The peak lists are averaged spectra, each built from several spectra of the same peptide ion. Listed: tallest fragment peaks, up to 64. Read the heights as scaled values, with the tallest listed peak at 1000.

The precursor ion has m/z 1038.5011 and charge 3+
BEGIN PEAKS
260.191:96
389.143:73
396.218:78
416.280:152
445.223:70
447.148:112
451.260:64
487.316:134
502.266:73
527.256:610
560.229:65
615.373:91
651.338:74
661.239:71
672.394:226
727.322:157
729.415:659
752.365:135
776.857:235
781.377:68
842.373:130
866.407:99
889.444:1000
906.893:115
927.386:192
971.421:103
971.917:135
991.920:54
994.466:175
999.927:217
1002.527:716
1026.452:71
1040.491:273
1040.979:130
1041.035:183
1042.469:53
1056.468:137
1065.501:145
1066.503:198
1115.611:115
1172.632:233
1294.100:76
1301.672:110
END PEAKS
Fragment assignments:
| m/z | ion |
|---|---|
| 260.191 | y(2) |
| 416.280 | y(4) |
| 487.316 | y(5) |
| 615.373 | y(6) |
| 672.394 | y(7) |
| 729.415 | y(8) |
| 889.444 | y(9) |
| 445.223 | y(9)²⁺ |
| 1002.527 | y(10) |
| 1115.611 | y(11) |
| 1172.632 | y(12) |
| 1301.672 | y(13) |
| 651.338 | y(13)²⁺ |
| 781.377 | y(15)²⁺ |
| 1294.100 | y(24)²⁺ |
| 396.218 | b(4) |
| 527.256 | b(5) |
| 752.365 | b(7) |
| 866.407 | b(8) |
| 994.466 | b(9) |
| 1065.501 | b(10) |
| 389.143 | int(C[+57.0215]LD) |
| 447.148 | int(MEEG) |
Hits:
1) IAPNMPQNQAC[+57.0215]LDVMEEGILC[+57.0215]GGQAGVLK, 0.99
Mods: carbamidomethylation on C11 and carbamidomethylation on C21 | Elemental formula: C130H217N37O43S4 | Cleavages seen: 18 of 28

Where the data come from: The sample analysed here came from Zea mays. MS/MS fragmentation: CID.